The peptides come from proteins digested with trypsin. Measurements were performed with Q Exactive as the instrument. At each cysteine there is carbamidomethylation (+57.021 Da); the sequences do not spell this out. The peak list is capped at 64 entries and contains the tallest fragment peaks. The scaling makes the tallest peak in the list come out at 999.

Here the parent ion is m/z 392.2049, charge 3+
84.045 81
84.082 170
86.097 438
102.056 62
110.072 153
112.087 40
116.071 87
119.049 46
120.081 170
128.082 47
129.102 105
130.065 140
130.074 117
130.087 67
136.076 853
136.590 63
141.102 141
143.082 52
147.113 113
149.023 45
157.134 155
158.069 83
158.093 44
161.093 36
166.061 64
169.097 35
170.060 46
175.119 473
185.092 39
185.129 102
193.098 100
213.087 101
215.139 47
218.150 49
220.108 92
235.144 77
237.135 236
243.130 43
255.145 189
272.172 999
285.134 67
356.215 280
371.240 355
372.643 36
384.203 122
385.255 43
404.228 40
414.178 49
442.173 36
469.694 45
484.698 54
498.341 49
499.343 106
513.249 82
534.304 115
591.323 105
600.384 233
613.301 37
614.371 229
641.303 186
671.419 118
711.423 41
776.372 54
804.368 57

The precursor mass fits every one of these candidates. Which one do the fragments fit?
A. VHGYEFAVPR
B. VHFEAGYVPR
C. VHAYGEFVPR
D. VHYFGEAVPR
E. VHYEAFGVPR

B, which is VHFEAGYVPR.

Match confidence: almost certain, 99%
Fragment annotation: 84.045 imm E-H2O | 102.056 imm E | 110.072 imm H | 112.087 imm R-NH3 | 120.081 imm F | 136.076 imm Y | 136.590 y2++ | 158.093 y1-NH3 | 175.119 y1 | 237.135 b2 | 255.145 y2-NH3 | 272.172 y2 | 285.134 internal HF | 371.240 y3 | 384.203 b3 | 414.178 internal HFE | 513.249 b4 | 534.304 y4 | 591.323 y5 | 641.303 b6 | 776.372 a7 | 804.368 b7